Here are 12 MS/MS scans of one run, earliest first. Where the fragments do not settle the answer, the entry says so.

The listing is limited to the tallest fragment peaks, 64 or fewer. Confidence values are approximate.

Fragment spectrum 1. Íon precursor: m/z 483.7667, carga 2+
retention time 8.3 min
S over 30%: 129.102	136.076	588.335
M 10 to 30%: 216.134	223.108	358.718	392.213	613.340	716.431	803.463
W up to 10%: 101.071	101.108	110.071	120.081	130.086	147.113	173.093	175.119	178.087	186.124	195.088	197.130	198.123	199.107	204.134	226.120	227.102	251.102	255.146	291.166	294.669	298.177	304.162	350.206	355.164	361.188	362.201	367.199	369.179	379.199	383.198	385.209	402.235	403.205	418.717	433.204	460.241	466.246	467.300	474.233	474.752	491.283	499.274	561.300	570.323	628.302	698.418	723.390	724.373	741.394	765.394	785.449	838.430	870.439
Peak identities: imm. Q = 101.07 | a1 = 101.11 | y1-18 = 129.10 | y1-17 = 130.09 | imm. Y = 136.08 | y1 = 147.11 | y5(2+) = 294.67 | b3-18 = 361.19 | b3 = 379.20 | y5-18 = 570.32 | y5 = 588.34 | y7 = 838.43
Peptide call: KYSQAELK
Assignment confidence: speculative, 35%
Runners-up: KSYQAELK [speculative, 30%]

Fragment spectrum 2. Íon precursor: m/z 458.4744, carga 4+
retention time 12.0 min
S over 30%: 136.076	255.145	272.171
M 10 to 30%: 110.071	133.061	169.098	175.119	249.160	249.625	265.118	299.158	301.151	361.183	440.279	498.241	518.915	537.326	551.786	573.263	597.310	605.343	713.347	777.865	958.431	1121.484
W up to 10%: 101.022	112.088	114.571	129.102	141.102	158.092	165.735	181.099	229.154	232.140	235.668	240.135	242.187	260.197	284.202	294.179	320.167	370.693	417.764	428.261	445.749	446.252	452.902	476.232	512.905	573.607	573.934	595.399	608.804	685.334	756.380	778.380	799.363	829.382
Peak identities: imm. H = 110.07 | imm. R-17 = 112.09 | imm. Y = 136.08 | y1-17 = 158.09 | y1 = 175.12 | y3(2+) = 181.10 | y2 = 232.14 | a2 = 249.16 | y4(2+) = 249.63 | y5(2+) = 299.16 | y3 = 361.18 | y9-18(2+) = 476.23 | y4 = 498.24 | y14(3+) = 518.92 | y15(3+) = 573.26 | y5 = 597.31 | y13(2+) = 713.35 | y14(2+) = 777.87 | y7 = 799.36
Peptide call: LYEGNREVASDVHEGR
Assignment confidence: firm, 99%

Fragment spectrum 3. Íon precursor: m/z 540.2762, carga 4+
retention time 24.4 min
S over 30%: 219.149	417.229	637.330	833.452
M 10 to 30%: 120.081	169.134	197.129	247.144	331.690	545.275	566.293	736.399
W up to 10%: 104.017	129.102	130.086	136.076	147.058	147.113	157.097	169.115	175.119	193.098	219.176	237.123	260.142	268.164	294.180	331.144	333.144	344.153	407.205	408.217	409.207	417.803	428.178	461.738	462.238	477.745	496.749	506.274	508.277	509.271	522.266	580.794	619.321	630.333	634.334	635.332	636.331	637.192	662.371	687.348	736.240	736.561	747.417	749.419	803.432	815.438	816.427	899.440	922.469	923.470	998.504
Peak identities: imm. F = 120.08 | imm. Y = 136.08 | y1 = 175.12 | a2 = 193.10 | y5(2+) = 331.69 | y8(2+) = 496.75 | y9(2+) = 545.28 | y10(2+) = 580.79 | y11(2+) = 630.33 | y5 = 662.37 | y12(2+) = 687.35 | b8 = 899.44 | b9 = 998.50
Peptide call: GYNIHSLNVAPSQDPRFSR
Assignment confidence: good, 90%
Another precursor seems to contribute: FVPVAGGSAFK, charge 2, m/z 540.30; its peaks: y1 = 147.11 | b2 = 247.14 | y2 = 294.18 | y5 = 509.27 | y6 = 566.29 | y7 = 637.33 | y8 = 736.40 | y9 = 833.45

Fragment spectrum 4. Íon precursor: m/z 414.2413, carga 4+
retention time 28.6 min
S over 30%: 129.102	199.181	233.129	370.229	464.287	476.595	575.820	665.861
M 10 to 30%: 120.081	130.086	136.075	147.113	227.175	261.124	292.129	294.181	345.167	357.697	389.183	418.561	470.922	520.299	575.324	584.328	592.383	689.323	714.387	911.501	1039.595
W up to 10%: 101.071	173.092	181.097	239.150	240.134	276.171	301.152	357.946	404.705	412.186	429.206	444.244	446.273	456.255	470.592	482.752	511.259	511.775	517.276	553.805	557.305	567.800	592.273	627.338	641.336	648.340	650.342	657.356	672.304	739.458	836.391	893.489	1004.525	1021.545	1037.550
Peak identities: imm. Q = 101.07 | imm. F = 120.08 | y1-18 = 129.10 | y1-17 = 130.09 | imm. Y = 136.08 | y1 = 147.11 | a2 = 199.18 | b2 = 227.18 | PY-28 internal = 233.13 | PY internal = 261.12 | y2-18 = 276.17 | YQ internal = 292.13 | y2 = 294.18 | KGD internal = 301.15 | y12(4+) = 357.70 | y12(4+) isotope = 357.95 | y6(2+) = 370.23 | PYQ internal = 389.18 | y11(3+) = 444.24 | y4-18 = 446.27 | y8(2+) = 456.26 | y4 = 464.29 | y12(3+) = 476.60 | PYQK internal = 517.28 | y9(2+) = 520.30 | y10-18(2+) = 575.32 | y10-17(2+) = 575.82 | y10(2+) = 584.33 | y5 = 592.38 | y11(2+) = 665.86 | PYQKGD internal = 689.32 | y12(2+) = 714.39 | y8-18 = 893.49 | y8 = 911.50 | y9 = 1039.60
Peptide call: LLPYQKGDFKGIFK
Assignment confidence: firm, 99%

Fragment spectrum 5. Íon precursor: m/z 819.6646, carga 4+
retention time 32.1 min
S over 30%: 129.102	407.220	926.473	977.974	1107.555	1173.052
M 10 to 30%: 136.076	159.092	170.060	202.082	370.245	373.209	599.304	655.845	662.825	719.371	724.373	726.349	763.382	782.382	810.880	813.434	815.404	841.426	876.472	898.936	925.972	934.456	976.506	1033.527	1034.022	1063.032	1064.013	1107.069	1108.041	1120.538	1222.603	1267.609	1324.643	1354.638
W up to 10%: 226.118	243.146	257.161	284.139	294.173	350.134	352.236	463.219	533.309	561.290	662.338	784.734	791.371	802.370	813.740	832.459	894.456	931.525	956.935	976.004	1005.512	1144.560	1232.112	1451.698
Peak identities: imm. Y = 136.08 | b3 = 257.16 | y6(2+) = 294.17 | YGE internal = 350.13 | b4-18 = 352.24 | b4 = 370.25 | y8(2+) = 407.22 | IYGE internal = 463.22 | b5 = 533.31 | y16(3+) = 561.29 | y12(2+) = 599.30 | y13(2+) = 655.85 | b7 = 719.37 | y14(2+) = 724.37 | y22(3+) = 763.38 | y23(3+) = 782.38 | y8 = 813.43 | y24(3+) = 815.40 | b8 = 832.46 | y16(2+) = 841.43 | y17(2+) = 898.94 | b9 = 931.53 | y18(2+) = 934.46 | y19(2+) = 977.97 | y21(2+) = 1063.03 | y22(2+) = 1144.56 | y24(2+) = 1222.60 | b24(2+) = 1232.11
Peptide call: GAKIYGELVGYGISADAYHLTAPDPEGRGAAR
Assignment confidence: firm, 99%

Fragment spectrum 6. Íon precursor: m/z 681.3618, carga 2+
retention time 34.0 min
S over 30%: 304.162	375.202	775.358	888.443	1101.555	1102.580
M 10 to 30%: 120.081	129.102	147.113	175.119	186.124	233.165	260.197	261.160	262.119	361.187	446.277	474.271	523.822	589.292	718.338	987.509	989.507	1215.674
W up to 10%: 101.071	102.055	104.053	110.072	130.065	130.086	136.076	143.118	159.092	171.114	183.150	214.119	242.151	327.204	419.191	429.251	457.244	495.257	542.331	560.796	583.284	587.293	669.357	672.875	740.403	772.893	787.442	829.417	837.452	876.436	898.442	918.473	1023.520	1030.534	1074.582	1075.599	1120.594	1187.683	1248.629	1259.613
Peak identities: imm. E = 102.06 | imm. F = 120.08 | LG-28 internal = 143.12 | LG internal = 171.11 | y1 = 175.12 | NV-28 internal = 186.12 | NV internal = 214.12 | a2 = 233.17 | b2 = 261.16 | FN internal = 262.12 | y2 = 304.16 | NVL internal = 327.20 | FNV internal = 361.19 | b3 = 375.20 | y3 = 419.19 | a4 = 446.28 | b4-17 = 457.24 | b4 = 474.27 | y5 = 589.29 | y6 = 718.34 | y7 = 775.36 | y8 = 888.44 | y9 = 987.51 | y10 = 1101.56 | y11 = 1248.63
Peptide call: IFNVLGEAVDER
Assignment confidence: good, 90%

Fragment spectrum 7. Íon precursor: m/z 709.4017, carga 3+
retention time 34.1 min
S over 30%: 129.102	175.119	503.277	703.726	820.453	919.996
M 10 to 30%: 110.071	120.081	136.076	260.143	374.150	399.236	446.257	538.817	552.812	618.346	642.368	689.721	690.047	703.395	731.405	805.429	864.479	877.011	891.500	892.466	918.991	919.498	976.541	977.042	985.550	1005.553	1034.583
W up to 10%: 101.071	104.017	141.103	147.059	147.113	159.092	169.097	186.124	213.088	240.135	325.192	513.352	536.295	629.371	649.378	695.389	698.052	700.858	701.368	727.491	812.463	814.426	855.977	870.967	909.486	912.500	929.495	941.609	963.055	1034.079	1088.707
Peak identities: imm. Q = 101.07 | imm. H = 110.07 | imm. Y = 136.08 | y1 = 175.12 | b5(2+) = 325.19 | b3 = 399.24 | b7(2+) = 446.26 | b8(2+) = 503.28 | b4 = 536.30 | b9(2+) = 552.81 | y10(2+) = 618.35 | y5-17 = 642.37 | b5 = 649.38 | precursor-18(3+) = 703.40 | precursor-17(3+) = 703.73 | y6-17 = 805.43 | b14(2+) = 855.98 | y14(2+) = 864.48 | b7 = 891.50 | y7-17 = 892.47 | y7 = 909.49 | b15(2+) = 912.50 | y15-18(2+) = 920.00 | b16(2+) = 976.54 | y16-17(2+) = 977.04 | y16(2+) = 985.55 | b8 = 1005.55
Peptide call: RLEHLIENVLSYSRLQR
Assignment confidence: firm, 99%

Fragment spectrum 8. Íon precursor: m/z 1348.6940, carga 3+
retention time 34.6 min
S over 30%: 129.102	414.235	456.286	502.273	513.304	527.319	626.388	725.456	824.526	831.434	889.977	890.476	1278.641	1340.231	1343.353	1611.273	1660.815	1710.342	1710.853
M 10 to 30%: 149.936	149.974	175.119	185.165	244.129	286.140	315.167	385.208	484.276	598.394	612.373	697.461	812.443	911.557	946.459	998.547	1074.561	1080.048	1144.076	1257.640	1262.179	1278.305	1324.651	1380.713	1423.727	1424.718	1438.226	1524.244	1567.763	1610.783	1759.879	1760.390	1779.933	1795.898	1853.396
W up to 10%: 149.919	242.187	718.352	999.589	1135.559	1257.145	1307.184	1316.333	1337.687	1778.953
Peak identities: y1 = 175.12 | a2 = 185.17 | DAV internal = 286.14 | KDA internal = 315.17 | DAVV internal = 385.21 | KDAV internal = 414.24 | b4 = 456.29 | y4 = 502.27 | b5 = 527.32 | a6 = 598.39 | b6 = 626.39 | a7 = 697.46 | y6 = 718.35 | b7 = 725.46 | b8 = 824.53 | y7 = 831.43 | y16(2+) = 889.98 | y16(2+) isotope = 890.48 | b9 = 911.56 | y8 = 946.46 | y9 = 1074.56 | y22(2+) = 1257.15 | y22(2+) isotope = 1257.64 | y11 = 1324.65 | y12 = 1423.73 | y12 isotope = 1424.72 | y29(2+) = 1610.78 | y16 = 1778.95
Peptide call: VLKDAVVVSSGDDFVNIQYTDGVAKVSYKDLTDAQQR
Assignment confidence: good, 90%

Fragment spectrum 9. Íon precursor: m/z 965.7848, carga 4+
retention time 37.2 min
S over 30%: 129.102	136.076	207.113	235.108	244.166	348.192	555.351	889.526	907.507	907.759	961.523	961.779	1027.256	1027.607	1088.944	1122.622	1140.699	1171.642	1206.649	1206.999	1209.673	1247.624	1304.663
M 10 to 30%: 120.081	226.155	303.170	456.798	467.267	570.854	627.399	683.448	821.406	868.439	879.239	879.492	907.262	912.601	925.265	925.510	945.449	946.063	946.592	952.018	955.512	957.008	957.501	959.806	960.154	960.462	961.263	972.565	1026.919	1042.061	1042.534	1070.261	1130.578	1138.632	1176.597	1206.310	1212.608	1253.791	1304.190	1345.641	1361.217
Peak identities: imm. F = 120.08 | y1-18 = 129.10 | imm. Y = 136.08 | a2 = 207.11 | y2-18 = 226.16 | b2 = 235.11 | y2 = 244.17 | b3 = 348.19 | y8(2+) = 456.80 | y5 = 555.35 | y10(2+) = 570.85 | y11(2+) = 627.40 | y6 = 683.45 | b13(2+) = 821.41 | y17(2+) = 889.53 | y33(4+) = 907.26 | y33(4+) isotope = 907.51 | y33(4+) 2nd isotope = 907.76 | y8 = 912.60 | b8 = 945.45 | y18(2+) = 946.06 | precursor-17(4+) = 961.52 | precursor-17(4+) isotope = 961.78 | y27(3+) = 972.57 | y28(3+) = 1026.92 | y28(3+) isotope = 1027.26 | y9 = 1027.61 | y30(3+) = 1088.94 | y31(3+) = 1122.62 | y10 = 1140.70 | y32(3+) = 1171.64 | b21(2+) = 1176.60 | b33(3+) = 1206.31 | b33(3+) isotope = 1206.65 | b23(2+) = 1247.62 | y11 = 1253.79
Peptide call: YALFTGEYPWRKEGTGILPGDAALIIDTKKPTLPK
Assignment confidence: firm, 99%

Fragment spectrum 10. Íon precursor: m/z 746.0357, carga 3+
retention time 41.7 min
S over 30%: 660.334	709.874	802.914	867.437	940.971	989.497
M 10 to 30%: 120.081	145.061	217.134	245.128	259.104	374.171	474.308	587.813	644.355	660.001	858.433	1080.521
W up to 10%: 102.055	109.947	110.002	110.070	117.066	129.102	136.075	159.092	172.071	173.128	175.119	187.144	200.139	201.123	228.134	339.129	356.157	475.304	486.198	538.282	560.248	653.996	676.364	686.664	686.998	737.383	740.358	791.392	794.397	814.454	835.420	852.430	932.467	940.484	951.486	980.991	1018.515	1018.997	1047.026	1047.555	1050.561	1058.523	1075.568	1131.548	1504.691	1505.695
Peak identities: imm. E = 102.06 | a2 = 117.07 | imm. F = 120.08 | b2 = 145.06 | imm. W = 159.09 | GN internal = 172.07 | y1 = 175.12 | VQ-28 internal = 200.14 | VQ internal = 228.13 | y2-17 = 245.13 | b3 = 259.10 | b4-17 = 339.13 | b4 = 356.16 | PFE internal = 374.17 | y4 = 474.31 | b5-17 = 486.20 | y9(2+) = 538.28 | PFEW internal = 560.25 | y10(2+) = 587.81 | y11(2+) = 644.36 | y16(3+) = 660.00 | y16(3+) isotope = 660.33 | y6 = 676.36 | y12(2+) = 709.87 | precursor-17(3+) = 740.36 | y7 = 791.39 | y13-17(2+) = 794.40 | y13(2+) = 802.91 | y14-18(2+) = 858.43 | y14(2+) = 867.44 | y15(2+) = 940.97 | y16-17(2+) = 980.99 | y16(2+) = 989.50 | y9-17 = 1058.52
Peptide call: SGNPFEWMLVQRDSDLVSR
Assignment confidence: firm, 99%

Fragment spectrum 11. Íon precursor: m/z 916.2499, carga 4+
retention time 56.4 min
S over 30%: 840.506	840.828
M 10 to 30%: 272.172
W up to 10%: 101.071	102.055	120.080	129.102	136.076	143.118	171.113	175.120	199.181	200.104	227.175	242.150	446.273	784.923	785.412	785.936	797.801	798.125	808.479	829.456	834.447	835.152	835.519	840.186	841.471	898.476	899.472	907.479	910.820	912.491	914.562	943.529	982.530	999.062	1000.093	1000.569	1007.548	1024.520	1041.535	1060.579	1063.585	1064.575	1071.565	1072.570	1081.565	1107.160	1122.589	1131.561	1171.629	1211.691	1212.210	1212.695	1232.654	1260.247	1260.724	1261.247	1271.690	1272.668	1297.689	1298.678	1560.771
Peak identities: imm. Q = 101.07 | imm. E = 102.06 | y1 = 175.12 | y4 = 446.27 | y14(2+) = 785.94 | y15(2+) = 829.46 | y8 = 914.56 | y19(2+) = 1063.59
Peptide call: (-17.03)-QLAMKPGWEGLQTLLQNISKTQNNAELLLTGLR
Assignment confidence: tentative, 60%

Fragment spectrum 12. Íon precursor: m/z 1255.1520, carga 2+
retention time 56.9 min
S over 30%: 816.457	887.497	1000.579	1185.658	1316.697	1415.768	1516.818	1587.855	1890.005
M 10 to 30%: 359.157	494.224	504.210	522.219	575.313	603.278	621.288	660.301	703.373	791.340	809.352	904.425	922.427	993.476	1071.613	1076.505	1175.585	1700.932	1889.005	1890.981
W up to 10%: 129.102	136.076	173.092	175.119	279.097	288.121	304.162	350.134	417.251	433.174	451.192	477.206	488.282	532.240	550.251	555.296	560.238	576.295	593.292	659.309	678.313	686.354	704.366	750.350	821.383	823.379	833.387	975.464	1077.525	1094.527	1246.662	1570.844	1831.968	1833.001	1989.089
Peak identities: imm. Y = 136.08 | b2 = 173.09 | y1 = 175.12 | DY internal = 279.10 | TAD internal = 288.12 | y2 = 304.16 | ADY internal = 350.13 | b4 = 359.16 | y3 = 417.25 | y4 = 488.28 | a5 = 494.22 | b5-18 = 504.21 | b5 = 522.22 | y5 = 575.31 | a6 = 593.29 | b6-18 = 603.28 | b6 = 621.29 | b7-18 = 660.30 | b7 = 678.31 | y6-17 = 686.35 | y6 = 703.37 | b8-18 = 791.34 | b8 = 809.35 | y7 = 816.46 | y8 = 887.50 | b9-18 = 904.43 | b9 = 922.43 | b10-18 = 975.46 | b10 = 993.48 | y9 = 1000.58 | y10 = 1071.61 | b11-18 = 1076.51 | b11 = 1094.53 | b12-18 = 1175.59 | y11 = 1185.66 | y12 = 1316.70 | y13 = 1415.77 | y14 = 1516.82 | y15 = 1587.86 | y16 = 1700.93 | y17 = 1831.97 | y18 = 1889.01 | y18 isotope = 1890.01
Peptide call: ATADYVGMLATVMNALALQSALER
Assignment confidence: firm, 99%

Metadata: The origin of the sample is Akkermansia muciniphila ATCC BAA-835. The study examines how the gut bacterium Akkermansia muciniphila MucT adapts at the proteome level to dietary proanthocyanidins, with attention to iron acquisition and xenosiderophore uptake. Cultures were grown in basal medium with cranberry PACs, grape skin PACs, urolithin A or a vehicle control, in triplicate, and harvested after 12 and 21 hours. Experimental condition: strain: MucT (ATCC BAA-835); material: cells; medium: basal medium; treatment: vehicle control; time: 12 h. Protein digestion was performed with trypsin. Mass spectrometer Orbitrap Exploris 480, fragmentation HCD.